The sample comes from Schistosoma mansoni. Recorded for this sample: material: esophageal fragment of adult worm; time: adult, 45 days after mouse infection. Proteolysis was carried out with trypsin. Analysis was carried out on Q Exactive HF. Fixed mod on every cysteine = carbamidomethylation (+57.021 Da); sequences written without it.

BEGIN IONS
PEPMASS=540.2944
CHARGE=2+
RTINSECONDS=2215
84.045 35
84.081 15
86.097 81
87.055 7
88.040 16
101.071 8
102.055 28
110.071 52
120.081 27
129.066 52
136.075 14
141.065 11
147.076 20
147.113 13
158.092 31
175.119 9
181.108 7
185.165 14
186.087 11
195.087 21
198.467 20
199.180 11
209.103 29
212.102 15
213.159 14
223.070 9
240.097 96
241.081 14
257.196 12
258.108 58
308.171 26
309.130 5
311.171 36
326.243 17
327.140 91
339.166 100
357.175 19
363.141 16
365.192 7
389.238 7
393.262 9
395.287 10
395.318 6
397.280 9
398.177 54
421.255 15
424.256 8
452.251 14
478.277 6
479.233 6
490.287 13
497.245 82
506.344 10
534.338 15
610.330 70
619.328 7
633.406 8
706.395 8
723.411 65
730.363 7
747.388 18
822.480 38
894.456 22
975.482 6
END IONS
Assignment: EQVLIVAHGN
Conf.: 0.99
Chemical formula: C47H78N14O15 | Error: -2.6 ppm | Matched intensity: 68% | Bond coverage: 6 of 9 | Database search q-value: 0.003 | Organism: Schistosoma mansoni | Termini: one end was not made by the enzyme | Order not fixed by the main ion series: E1-Q2, H8-N10
Annotated peaks:
y3 327.140
y4 398.177
y5 497.245
y6 610.330
y7 723.411
y8 822.480
b2 258.108
b3 357.175
y3-H2O 309.130
b2-H2O 240.097
b2-NH3 241.081
b3-H2O 339.166
b4-H2O 452.251
a1 102.055
internal AH-CO 181.108
internal VL-CO 185.165
internal HG 195.087
internal AH 209.103
internal VL 213.159
internal VAH 308.171
internal VLI 326.243
internal VAHG 365.192
internal LIVA 397.280
internal IVAH 421.255
imm E-H2O 84.045
imm L/I 86.097
imm N 87.055
imm Q 101.071
imm H 110.071